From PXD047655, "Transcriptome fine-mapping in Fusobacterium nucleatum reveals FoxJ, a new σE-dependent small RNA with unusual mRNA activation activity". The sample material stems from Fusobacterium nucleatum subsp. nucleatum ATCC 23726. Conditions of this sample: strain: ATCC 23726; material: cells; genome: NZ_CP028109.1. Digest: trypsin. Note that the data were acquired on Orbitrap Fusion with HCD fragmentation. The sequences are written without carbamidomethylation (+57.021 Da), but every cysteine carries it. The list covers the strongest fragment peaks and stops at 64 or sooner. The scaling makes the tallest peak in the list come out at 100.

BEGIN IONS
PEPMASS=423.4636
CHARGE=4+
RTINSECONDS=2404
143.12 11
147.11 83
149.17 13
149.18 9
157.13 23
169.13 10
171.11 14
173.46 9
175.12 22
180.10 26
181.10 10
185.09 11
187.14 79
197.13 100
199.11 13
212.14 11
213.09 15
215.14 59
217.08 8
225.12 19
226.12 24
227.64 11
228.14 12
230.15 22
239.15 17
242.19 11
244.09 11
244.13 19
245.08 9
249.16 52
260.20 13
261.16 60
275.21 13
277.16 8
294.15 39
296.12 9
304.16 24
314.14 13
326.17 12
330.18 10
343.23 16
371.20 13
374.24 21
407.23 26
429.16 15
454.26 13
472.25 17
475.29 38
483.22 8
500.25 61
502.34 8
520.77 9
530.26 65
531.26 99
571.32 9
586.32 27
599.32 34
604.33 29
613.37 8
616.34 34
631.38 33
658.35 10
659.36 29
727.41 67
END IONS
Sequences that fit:
1. VRDEVKPTDDELM[+15.9949]K, probability 0.99
Modifications: oxidation on M13; Formula: C70H119N19O27S; Calculated monoisotopic mass: 1689.8244 Da; Error: +0.6 ppm; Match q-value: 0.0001; Source protein: peptidylprolyl isomerase (HMPREF0397_0661, D5RBS6); Observed mass: 1689.825 Da; Order not shown by the fragments: R2-D3, P7-D9, D10-E11
Peak assignments: 147.11: y1+ +K, 294.15: y2+ +M[+15.9949], 407.23: y3+ +L, 531.26: y13+++, 371.20: b3+ +VRD, 500.25: b4+ +E, 599.32: b5+ +V, 727.41: b6+ +K, 520.77: b9++ +PTD, 230.15: y2-CH4SO+, 343.23: y3-CH4SO+, 239.15: b2-NH3+, 483.22: b4-NH3+, 472.25: a4+, 571.32: a5+, 296.12: PTD-H2O internal, 314.14: PTD internal, 429.16: PTDD internal, 454.26: EVKP internal